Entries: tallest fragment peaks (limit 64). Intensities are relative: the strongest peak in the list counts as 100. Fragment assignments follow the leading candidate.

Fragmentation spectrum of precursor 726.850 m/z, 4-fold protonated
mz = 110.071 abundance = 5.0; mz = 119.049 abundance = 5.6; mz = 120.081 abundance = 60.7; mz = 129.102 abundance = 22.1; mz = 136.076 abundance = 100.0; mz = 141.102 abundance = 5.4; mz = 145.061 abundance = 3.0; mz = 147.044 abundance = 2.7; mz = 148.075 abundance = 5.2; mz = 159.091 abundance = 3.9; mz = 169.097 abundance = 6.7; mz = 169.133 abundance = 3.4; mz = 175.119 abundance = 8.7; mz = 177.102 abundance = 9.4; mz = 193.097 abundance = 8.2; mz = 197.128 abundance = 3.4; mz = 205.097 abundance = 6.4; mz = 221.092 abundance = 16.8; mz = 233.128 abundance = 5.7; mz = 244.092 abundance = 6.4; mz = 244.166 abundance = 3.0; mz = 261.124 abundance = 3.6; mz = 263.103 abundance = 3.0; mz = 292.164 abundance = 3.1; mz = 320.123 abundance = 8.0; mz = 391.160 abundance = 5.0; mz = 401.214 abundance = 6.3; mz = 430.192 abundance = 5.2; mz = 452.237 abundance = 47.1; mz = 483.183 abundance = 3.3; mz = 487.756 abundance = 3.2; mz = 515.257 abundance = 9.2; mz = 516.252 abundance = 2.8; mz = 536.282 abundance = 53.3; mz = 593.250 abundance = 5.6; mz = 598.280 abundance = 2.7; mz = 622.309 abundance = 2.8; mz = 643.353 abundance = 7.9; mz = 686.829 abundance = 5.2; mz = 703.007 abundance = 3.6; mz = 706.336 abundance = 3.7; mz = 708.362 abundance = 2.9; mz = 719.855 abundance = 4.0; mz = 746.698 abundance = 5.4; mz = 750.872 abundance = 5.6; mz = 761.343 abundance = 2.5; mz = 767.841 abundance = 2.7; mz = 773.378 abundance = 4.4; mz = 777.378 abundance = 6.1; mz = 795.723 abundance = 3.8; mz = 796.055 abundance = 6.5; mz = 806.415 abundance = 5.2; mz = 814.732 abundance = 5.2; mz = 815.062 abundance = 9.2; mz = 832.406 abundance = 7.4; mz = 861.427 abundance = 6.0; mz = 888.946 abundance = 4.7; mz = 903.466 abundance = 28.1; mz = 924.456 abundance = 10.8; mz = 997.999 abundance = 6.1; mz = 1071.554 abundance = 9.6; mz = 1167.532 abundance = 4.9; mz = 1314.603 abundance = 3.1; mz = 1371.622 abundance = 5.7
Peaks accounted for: 175.119 y1 +R, 401.214 y3 +PE, 515.257 y4 +N, 643.353 y5 +K, 806.415 y6 +Y, 903.466 y7 +P, 452.237 y7++, 487.756 y8++ +A, 1071.554 y9 +P, 536.282 y9++, 622.309 y11++ +GD, 686.829 y12++ +E, 750.872 y13++ +K, 832.406 y14++ +Y, 888.946 y15++ +L, 997.999 y17++ +FA, 708.362 y18+++ +Q, 746.698 y19+++ +D, 795.723 y20+++ +F, 814.732 y21+++ +G, 141.102 int. PA-CO, 169.097 int. PA, 177.102 int. GF-CO, 193.097 int. YG-CO, 205.097 int. GF, 221.092 int. YG, 233.128 int. PY-CO, 244.092 int. DQ, 261.124 int. PY, 263.103 int. FD, 292.164 int. YK, 320.123 int. GFD, 391.160 int. FDQ, 430.192 int. KEGD, 483.183 int. YGFD, 120.081 imm F, 136.076 imm Y, 796.055 y20+++ isotope, 815.062 y21+++ isotope
Peptide candidates:
1. [Acetyl]-TRYGFDQFALYKEGDPAPYKNPER - 0.90
PTMs: acetylation on the N-terminus; Chemical formula: C133H190N34O40; Monoisotopic mass: 2903.3879 Da; Bond coverage: 18 of 23; Taxon: Homo sapiens; Neutral mass: 2903.371 Da; Residues whose order the peaks leave open: T1-Y3, F8-A9, G14-D15, P22-E23

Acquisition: The sample was obtained from Homo sapiens. Sample details: material: urine; clinical group: healthy; extract: protein fraction (ultrafiltration retentate, digested); fraction: fraction 7-9; method: LC-MS/MS, Q Exactive. Tandem mass spectra were obtained by HCD.